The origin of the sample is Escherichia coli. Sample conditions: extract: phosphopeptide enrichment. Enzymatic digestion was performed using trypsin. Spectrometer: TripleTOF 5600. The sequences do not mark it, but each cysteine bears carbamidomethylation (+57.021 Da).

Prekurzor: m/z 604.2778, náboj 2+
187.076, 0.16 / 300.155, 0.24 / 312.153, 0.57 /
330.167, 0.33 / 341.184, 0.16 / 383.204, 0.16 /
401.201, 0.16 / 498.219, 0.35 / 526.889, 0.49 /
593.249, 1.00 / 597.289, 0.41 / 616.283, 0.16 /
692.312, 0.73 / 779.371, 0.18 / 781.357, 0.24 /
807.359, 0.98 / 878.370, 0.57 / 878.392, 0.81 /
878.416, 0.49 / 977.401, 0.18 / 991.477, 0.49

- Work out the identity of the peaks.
  y5 593.249, y6 +V 692.312, y7 +D 807.359, y8 +A 878.392, y9 +L 991.477, b3 +ESL 330.167, b4 +A 401.201, b3-H2O 312.153, b5-H2O 498.219, b6-H2O 597.289, internal-LAD 300.155

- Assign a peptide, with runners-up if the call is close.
  1. ESLADVSDSER 99%

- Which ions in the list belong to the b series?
  b3 and b4.

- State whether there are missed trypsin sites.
  The peptide contains none.

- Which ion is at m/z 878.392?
  The ion observed at m/z 878.392 is y8. It represents the last 8 residues (ADVSDSER), charge 1+.

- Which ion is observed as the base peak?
  The peak at m/z 593.249 belongs to y5, i.e. the last 5 residues (SDSER), charge 1+.